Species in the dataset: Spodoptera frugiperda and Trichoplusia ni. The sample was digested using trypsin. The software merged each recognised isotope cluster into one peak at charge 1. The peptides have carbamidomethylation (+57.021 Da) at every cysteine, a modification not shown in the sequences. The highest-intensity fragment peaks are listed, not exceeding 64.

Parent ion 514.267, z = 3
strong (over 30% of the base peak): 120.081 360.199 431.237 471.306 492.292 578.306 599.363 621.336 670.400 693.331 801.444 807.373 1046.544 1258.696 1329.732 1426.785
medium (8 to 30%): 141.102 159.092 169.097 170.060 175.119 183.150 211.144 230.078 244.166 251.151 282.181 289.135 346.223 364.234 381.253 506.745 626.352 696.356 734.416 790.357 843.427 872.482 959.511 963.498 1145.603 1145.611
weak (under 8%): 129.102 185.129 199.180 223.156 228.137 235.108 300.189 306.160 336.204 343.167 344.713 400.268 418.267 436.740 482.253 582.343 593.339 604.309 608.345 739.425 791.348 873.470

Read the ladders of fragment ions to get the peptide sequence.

The neutral mass calculated from the precursor m/z 514.267 and charge 3+ is 1539.779 Da.

Take water plus a proton (19.018) as the start and read the y series from the C-terminus:
y1 175.119: +156.101 = R
y3 360.199: +185.080 = a gap (could be A + N, or G + Q, in either order)
y4 431.237: +71.038 = A
y5 578.306: +147.069 = F
y6 693.331: +115.025 = D
y7 807.373: +114.042 = N
Step from the last y ion to MH+: 733.41 = a gap, left open

With a proton (1.007) as the starting point, the b ladder from the N-terminus reads:
b2 251.151: +250.144 = a gap (could be H + L/I, in either order)
b3 364.234: +113.083 = L/I
b4 492.292: +128.058 = Q
b5 621.336: +129.044 = E
b6 734.416: +113.080 = L/I
b8 963.498: +229.082 = a gap (could be D + N, in either order)

What the steps support is <gap 250.144>LQELNDFA<gap 185.080>R; they leave the rest open. L = Leu or Ile.

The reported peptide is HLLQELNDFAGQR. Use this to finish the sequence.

HL weighs 250.143, for the gap of 250.144.
GQ weighs 185.080, for the gap of 185.080.
Whole peptide: calculated 1539.779 Da, measured 1539.779.

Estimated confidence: very high, 99%
Assignments:
120.081 imm. F
175.119 y1+
223.156 a2+
228.137 LN internal
230.078 ND internal
251.151 b2+
346.223 b3-H2O+
360.199 y3+
364.234 b3+
431.237 y4+
482.253 b8++
492.292 b4+
578.306 y5+
593.339 a5+
604.309 b5-NH3+
621.336 b5+
693.331 y6+
734.416 b6+
807.373 y7+
963.498 b8+